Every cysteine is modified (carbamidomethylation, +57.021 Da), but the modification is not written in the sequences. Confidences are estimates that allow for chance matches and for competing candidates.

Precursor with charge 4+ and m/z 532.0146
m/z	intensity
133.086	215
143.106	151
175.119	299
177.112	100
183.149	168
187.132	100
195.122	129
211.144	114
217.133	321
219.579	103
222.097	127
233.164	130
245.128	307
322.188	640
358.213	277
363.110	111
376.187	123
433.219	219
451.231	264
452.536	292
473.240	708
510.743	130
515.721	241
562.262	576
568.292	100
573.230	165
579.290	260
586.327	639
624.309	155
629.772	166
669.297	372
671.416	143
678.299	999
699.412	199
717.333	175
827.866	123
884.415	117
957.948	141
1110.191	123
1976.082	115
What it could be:
#1 LPFLDIAPLDIGGADQEFR with a calcium ion in place of two protons (+37.947 Da); the site is not settled, probability 0.90
From protein: Collagen alpha-2(I) chain (Col1a2, Q01149)
Location: 1345-1363
Organism: Mus musculus
Observed mass: 2124.029 Da
Peak annotations:
ion	m/z
y(1) +R	175.119
y(2) +F	322.188
y(3) +E	451.231
y(4) +Q	579.290
y(9)(2+)	515.721
y(10)(2+) +D	573.230
y(11)(2+) +L	629.772
y(12)(2+) +P	678.299
y(15)(2+) +DIA	827.866
y(16)(2+) +L	884.415
y(17)(2+) +F	957.948
b(2) +LP	211.144
b(3) +F	358.213
b(5) +LD	586.327
b(6) +I	699.412
y(3)-18	433.219
y(4)-17	562.262
y(12)-18(2+)	669.297
a(2)	183.149
a(6)	671.416
int PF-28	217.133
int PF	245.128
int FLD	376.187
int PFLD	473.240

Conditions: The sample was taken from Mus musculus. The digest was prepared with trypsin. Fragment spectra were generated by HCD and measured on Q Exactive.